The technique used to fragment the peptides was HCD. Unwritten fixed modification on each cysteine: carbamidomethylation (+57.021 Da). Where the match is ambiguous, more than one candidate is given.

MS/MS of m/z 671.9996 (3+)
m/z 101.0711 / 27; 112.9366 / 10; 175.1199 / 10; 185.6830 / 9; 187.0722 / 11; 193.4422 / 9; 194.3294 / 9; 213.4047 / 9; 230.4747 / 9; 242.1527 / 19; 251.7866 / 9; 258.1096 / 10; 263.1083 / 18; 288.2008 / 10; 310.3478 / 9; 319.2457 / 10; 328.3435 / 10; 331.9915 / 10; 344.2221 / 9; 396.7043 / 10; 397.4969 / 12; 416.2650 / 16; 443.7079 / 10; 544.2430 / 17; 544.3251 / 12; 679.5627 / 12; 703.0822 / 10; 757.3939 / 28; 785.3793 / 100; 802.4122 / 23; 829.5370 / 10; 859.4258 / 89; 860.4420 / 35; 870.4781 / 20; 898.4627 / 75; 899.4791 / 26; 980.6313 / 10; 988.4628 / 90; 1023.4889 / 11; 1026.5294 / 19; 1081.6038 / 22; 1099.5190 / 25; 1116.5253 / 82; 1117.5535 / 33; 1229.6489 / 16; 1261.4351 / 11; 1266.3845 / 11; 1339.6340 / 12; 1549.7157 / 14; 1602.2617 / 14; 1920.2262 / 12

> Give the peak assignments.
y1 (175.1199); y2 (288.2008); y3 (416.2650); y4 (544.3251); y6 (802.4122); y7 (859.4258); y8 (988.4628); y9 (1116.5253); b4 (544.2430); b6 (785.3793); b7 (898.4627); b8 (1026.5294); y9-NH3 (1099.5190); int EG (187.0722); int QL (242.1527); int EQ (258.1096); imm. Q (101.0711)

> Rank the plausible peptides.
REEEQLLQEGEEQQLR
Confidence in the match: 0.99

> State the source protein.
Trichohyalin (TCHH, Q07283), residues 1670 to 1685.

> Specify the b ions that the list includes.
b4, b6, b7 and b8.